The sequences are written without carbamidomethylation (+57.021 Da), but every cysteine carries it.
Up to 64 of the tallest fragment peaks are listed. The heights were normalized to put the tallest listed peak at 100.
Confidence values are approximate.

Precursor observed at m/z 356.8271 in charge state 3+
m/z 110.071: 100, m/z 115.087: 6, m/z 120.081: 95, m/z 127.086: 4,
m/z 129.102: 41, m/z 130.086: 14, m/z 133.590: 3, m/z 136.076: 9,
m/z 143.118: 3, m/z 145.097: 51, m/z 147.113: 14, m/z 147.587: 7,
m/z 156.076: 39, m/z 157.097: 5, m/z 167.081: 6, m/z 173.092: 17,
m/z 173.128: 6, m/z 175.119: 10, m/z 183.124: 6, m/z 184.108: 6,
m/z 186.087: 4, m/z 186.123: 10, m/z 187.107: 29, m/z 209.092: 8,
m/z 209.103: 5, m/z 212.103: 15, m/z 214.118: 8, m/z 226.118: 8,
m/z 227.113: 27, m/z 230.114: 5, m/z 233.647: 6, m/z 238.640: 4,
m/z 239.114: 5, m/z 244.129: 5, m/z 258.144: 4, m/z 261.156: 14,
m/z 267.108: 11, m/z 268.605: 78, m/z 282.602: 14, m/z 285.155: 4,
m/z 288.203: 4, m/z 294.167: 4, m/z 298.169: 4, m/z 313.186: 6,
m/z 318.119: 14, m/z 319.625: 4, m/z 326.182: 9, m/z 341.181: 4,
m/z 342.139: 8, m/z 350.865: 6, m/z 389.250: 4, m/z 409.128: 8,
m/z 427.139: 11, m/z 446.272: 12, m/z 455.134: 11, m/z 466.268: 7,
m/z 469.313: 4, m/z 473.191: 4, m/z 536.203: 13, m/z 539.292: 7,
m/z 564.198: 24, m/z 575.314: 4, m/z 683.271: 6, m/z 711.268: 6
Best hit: HECHFPNK - almost certain, 99%
Calculated mass: 1067.4607 Da
Share of listed intensity explained: 43%
Backbone bonds with an ion: 6 of 7
Observed mass: 1067.459 Da
Stretches of unproven order: H1-E2
Peak identities:
147.113  y1
261.156  y2
267.108  b2
427.139  b3
564.198  b4
282.602  b4(2+)
711.268  b5
129.102  y1-18
130.086  y1-17
244.129  y2-17
341.181  y3-17
409.128  b3-18
239.114  a2
536.203  a4
683.271  a5
110.071  immonium H
120.081  immonium F

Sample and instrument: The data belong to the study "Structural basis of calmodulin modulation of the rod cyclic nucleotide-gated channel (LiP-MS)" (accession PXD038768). Sample origin: Bos taurus. The sample: material: rod outer segment membranes. Peptides were produced with trypsin as the protease. The fragmentation method was HCD, and the measurements were made on Orbitrap Exploris 480.